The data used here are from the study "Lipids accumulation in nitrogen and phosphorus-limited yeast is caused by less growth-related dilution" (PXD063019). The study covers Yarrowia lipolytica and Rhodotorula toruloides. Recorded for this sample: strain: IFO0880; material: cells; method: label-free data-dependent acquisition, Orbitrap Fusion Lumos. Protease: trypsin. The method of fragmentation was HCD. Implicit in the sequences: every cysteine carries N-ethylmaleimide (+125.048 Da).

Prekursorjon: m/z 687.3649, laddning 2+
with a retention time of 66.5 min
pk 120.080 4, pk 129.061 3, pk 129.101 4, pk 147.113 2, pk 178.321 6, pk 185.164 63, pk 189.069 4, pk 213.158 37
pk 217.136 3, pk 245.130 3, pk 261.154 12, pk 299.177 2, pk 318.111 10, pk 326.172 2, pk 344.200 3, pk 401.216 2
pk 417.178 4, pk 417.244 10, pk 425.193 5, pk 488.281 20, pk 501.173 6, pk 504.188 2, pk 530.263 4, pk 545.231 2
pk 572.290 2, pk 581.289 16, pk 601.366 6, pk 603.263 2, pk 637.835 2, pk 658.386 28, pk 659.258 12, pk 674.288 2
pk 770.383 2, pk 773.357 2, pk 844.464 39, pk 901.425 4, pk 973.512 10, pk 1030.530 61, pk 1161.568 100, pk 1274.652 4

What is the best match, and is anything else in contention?
VIMGEWGIAGVNK
Match probability: 99%

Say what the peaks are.
1161.568 is y11, 185.164 is a2, 1030.530 is y10, 844.464 is y8, 213.158 is b2, 658.386 is y7, 488.281 is y5, 581.289 is y11(2+), 261.154 is y2, 318.111 is int(MGE), 417.244 is y4, 973.512 is y9, 601.366 is y6, 129.101 is y1-18, 189.069 is int(MG), 530.263 is b5, 1274.652 is y12, 245.130 is int(IM), 344.200 is b3, 217.136 is int(IM-28), 401.216 is b4, 147.113 is y1, 572.290 is y11-18(2+), 504.188 is int(MGEW), 637.835 is y12(2+), 773.357 is b7

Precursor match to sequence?
Computed m/z 687.3659, giving -1.5 ppm error.

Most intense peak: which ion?
m/z 1161.568 = y11; the last 11 residues (MGEWGIAGVNK), charge 1+.

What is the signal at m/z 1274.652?
m/z 1274.652 represents y12, namely the last 12 residues (IMGEWGIAGVNK), charge 1+.